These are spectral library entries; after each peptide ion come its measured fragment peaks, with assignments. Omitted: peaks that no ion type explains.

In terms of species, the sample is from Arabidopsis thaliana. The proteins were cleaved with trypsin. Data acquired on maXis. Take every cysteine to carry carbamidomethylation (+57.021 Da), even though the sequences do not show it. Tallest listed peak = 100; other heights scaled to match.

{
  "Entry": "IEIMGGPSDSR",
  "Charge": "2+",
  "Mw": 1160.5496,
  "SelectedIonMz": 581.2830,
  "masses": [215.1382, 243.1334, 245.1264, 262.1496, 356.2211, 464.2143, 561.2658, 618.2815, 657.2924, 658.2714, 675.3036, 806.3457, 919.4273, 1048.4758],
  "heights": [22, 46, 8, 35, 9, 7, 9, 16, 7, 9, 100, 89, 55, 12],
  "label": ["a2", "b2", "y2-NH3", "y2", "b3", "y4", "y5", "y6", "y7-H2O", "y7-NH3", "y7", "y8", "y9", "y10"]
}
Reliability: 0.99